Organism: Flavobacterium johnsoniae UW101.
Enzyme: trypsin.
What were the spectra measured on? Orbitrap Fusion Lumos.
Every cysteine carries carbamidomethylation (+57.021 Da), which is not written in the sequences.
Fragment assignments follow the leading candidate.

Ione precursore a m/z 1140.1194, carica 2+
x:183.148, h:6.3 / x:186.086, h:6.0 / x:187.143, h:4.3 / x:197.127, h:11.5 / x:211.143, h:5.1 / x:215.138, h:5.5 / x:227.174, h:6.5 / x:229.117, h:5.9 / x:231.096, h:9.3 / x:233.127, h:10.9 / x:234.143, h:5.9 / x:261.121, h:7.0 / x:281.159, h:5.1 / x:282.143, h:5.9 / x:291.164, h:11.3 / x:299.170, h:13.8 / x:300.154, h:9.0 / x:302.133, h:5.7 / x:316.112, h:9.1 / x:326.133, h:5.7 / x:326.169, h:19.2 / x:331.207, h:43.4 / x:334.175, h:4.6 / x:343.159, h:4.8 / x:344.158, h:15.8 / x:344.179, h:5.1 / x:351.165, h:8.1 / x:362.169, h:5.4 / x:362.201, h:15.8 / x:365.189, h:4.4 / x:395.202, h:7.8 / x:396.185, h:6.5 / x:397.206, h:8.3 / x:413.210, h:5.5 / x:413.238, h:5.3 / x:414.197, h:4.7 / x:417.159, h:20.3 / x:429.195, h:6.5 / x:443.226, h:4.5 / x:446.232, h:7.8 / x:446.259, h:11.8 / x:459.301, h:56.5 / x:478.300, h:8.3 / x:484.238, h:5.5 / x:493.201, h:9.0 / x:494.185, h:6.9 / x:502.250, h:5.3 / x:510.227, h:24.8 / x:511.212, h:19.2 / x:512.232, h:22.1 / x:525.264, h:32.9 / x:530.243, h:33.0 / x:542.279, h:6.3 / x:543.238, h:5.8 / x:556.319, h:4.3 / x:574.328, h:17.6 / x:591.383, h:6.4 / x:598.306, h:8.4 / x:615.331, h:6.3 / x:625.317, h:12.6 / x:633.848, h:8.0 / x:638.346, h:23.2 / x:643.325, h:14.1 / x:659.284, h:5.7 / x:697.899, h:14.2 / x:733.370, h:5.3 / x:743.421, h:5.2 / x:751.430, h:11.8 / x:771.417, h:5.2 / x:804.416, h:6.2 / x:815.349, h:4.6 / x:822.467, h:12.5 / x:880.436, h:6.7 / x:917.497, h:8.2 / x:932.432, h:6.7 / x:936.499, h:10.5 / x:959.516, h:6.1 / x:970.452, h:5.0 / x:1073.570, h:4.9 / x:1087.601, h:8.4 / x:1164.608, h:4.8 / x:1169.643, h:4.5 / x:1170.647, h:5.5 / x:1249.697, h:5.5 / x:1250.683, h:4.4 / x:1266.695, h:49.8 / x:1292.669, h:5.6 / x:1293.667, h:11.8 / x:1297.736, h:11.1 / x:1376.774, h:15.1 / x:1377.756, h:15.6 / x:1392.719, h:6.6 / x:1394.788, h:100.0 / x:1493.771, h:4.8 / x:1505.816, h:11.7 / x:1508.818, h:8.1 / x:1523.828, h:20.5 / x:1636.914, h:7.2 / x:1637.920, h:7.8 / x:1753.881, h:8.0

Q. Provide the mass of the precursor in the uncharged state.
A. In daltons, 2278.224, from (m/z − 1.00728) × 2.

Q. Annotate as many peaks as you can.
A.
187.143 a2
197.127 b2-H2O
215.138 b2
300.154 internal ADL
302.133 internal TEA
316.112 internal EAD
326.169 b3-H2O
344.179 b3
397.206 b4-H2O
413.238 internal ADLI
417.159 internal TEAD
429.195 internal EADL
459.301 y4
478.300 internal PPIGI
502.250 a5
512.232 b5-H2O
530.243 b5
574.328 y5
591.383 internal PPIGII
615.331 a6
625.317 b6-H2O
643.325 b6
697.899 y13(2+)
804.416 y7
917.497 y8
1087.601 y10
1297.736 y12
1376.774 y13-H2O
1377.756 y13-NH3
1394.788 y13
1505.816 y14-H2O
1523.828 y14
1636.914 y15
1637.920 y15 iso1

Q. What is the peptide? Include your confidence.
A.
* ITEADLIEPPIGIITEN(+0.98)GVRK (firm)

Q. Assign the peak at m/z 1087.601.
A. m/z 1087.601 represents y10, namely the last 10 residues (GIITENGVRK), charge 1+.

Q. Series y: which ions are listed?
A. y4, y5, y7, y8, y10, y12, y13, y14 and y15.

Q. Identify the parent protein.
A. Malate synthase (Fjoh_1738, A5FJ45), residues 408 to 428.

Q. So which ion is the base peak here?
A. The peak at m/z 1394.788 is assigned to y13, which represents the last 13 residues (PPIGIITENGVRK), charge 1+.